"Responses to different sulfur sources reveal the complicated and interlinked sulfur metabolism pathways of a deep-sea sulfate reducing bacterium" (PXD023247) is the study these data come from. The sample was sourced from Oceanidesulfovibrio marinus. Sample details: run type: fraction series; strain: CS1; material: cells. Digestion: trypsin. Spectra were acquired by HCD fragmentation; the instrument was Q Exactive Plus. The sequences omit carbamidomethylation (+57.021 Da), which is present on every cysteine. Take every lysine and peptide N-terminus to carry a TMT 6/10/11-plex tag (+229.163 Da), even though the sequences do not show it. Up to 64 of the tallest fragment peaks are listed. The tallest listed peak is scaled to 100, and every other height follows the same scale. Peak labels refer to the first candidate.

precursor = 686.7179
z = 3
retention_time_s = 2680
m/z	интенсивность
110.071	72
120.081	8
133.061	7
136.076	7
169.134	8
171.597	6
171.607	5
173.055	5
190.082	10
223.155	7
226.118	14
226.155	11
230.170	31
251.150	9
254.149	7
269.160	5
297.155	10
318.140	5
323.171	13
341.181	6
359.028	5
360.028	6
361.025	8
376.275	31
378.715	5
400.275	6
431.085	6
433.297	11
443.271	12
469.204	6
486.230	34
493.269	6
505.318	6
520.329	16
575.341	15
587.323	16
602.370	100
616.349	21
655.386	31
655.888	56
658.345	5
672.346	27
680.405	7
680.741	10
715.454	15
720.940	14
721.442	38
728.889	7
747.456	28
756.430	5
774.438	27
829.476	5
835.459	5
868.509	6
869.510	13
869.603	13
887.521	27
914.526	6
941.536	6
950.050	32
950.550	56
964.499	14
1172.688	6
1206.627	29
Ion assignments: 110.07: immonium H | 136.08: immonium Y | 230.17: cleaved tag | 376.28: y1 | 505.32: y2 | 575.34: b3 | 602.37: y3 | 672.35: b9^2+ | 715.45: y4 | 728.89: b10^2+ | 835.46: b5 | 964.50: b6 | 1206.63: b8
Best match: MLTPYELEHLPEK (almost certain)
PTMs: only the fixed ones
Molecular formula: C89[13C]8H154N18[15N]2O26S
Mass error: +2.2 ppm
Bonds covered: 8 of 12
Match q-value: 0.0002
Taxon: Oceanidesulfovibrio marinus
Measured neutral mass: 2057.132 Da
Residues whose order the peaks leave open: M1-T3, P4-Y5, L7-E8